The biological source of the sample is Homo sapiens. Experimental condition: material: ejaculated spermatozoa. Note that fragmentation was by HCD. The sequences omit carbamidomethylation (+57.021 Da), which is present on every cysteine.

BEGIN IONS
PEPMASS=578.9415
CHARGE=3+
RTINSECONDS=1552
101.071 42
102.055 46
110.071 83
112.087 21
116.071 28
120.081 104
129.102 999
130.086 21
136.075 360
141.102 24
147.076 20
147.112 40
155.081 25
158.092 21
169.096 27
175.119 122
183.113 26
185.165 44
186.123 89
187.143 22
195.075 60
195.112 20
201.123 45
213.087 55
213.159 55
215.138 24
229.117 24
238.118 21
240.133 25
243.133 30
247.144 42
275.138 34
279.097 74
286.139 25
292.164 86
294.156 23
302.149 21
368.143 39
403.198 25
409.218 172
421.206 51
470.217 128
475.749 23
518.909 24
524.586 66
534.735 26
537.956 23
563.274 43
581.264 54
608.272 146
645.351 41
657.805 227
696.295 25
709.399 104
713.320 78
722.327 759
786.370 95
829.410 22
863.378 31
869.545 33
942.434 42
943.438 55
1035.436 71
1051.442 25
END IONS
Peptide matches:
1) YKEVFESRN[+0.9840]GDYAR	99%
PTMs: deamidation on N9
Formula: C76H111N21O26
Share of listed intensity explained: 54%
Bond coverage: 10 of 13
Interpreted peaks:
102.055 immonium E
112.087 immonium R-17
120.081 immonium F
136.075 immonium Y
158.092 y1-17
175.119 y1
201.123 internal-EV-28
229.117 internal-EV
247.144 internal-VF
275.138 b2-17
279.097 internal-DY
292.164 b2
403.198 b3-18
409.218 y3
421.206 b3
470.217 y8^2
524.586 y13^3
534.735 y9^2
581.264 y5
608.272 y10^2
657.805 y11^2
696.295 y6
713.320 y12-18^2
722.327 y12^2
786.370 y13^2
1051.442 y9-17